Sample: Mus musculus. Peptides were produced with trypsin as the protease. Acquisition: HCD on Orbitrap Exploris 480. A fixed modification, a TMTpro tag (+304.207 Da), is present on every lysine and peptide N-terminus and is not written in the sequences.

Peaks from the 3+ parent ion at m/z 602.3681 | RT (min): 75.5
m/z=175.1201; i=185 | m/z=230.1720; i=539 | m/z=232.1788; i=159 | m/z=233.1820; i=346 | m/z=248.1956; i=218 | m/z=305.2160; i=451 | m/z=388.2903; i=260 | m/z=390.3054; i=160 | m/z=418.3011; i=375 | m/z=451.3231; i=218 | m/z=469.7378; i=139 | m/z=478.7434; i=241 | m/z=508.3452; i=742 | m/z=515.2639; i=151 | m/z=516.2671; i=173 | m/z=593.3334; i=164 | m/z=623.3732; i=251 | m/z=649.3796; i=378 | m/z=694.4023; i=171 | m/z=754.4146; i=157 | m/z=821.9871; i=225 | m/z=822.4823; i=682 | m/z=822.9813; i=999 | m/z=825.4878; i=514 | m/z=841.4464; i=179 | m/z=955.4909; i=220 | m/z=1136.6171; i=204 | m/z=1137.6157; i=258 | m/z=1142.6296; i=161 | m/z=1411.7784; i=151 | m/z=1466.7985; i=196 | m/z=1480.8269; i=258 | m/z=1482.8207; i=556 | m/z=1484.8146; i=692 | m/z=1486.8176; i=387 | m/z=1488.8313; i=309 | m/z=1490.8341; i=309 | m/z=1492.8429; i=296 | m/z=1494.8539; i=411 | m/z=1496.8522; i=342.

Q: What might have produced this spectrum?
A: IKNSMDGK
Confidence: 99%
Lower-ranked matches: none

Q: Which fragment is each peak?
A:
508.35 → y2
305.22 → tag ion
649.38 → b6++
418.30 → b1
623.37 → y3
955.49 → y6
451.32 → y1
841.45 → y5
694.40 → y7++
390.31 → a1
754.41 → y4
469.74 → y6-NH3++

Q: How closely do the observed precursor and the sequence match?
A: We calculate m/z 602.3639, so the error is +7.0 ppm.

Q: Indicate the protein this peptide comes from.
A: Exocyst complex component 5 (Exoc5, Q3TPX4), residues 590 to 597.

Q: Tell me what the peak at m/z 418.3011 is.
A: The peak at m/z 418.3011 is b1: the first residue (I), charge 1+.